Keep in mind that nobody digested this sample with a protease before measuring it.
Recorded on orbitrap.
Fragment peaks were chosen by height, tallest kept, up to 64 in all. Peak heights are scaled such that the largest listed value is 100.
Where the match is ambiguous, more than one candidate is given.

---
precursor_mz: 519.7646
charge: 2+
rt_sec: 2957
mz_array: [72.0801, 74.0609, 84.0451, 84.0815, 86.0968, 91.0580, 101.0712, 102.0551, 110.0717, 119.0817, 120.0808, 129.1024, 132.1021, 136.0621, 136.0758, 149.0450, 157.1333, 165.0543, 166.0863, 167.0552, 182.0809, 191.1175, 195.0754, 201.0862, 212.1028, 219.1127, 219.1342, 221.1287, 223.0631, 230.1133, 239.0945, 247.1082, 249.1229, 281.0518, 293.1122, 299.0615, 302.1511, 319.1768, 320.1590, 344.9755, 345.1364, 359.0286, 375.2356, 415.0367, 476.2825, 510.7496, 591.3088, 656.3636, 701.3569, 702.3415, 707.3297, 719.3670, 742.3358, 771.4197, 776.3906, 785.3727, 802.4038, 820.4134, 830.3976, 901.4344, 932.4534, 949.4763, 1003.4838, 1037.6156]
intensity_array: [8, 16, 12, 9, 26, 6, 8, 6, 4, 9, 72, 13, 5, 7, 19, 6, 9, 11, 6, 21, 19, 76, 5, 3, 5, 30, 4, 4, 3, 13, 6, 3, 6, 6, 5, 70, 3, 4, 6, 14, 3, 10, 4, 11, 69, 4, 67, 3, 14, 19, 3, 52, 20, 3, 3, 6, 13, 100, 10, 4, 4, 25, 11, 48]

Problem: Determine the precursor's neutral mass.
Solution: 1037.515 Da, obtained as 2 × (m/z − 1.00728).

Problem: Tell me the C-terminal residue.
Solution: Leucine or isoleucine, i.e. L/I.

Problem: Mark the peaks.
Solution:
132.10 → y1
219.13 → y2
375.24 → y3
476.28 → y4
591.31 → y5
719.37 → y6
820.41 → y7
219.11 → b2
320.16 → b3
701.36 → y6-H2O
702.34 → y6-NH3
802.40 → y7-H2O
949.48 → y8-H2O
302.15 → b3-H2O
191.12 → a2
212.10 → internal TQ-H2O
221.13 → internal FT-CO
230.11 → internal TQ
249.12 → internal FT
74.06 → imm. T
84.05 → imm. Q-NH3
86.10 → imm. L/I
101.07 → imm. Q
120.08 → imm. F

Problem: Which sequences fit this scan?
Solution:
1) AFTQDTRSL (99%)

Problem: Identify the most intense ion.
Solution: The peak at m/z 820.4134 comes from y7, that is, the last 7 residues (TQDTRSL), charge 1+.

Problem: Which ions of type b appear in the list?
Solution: b2 and b3.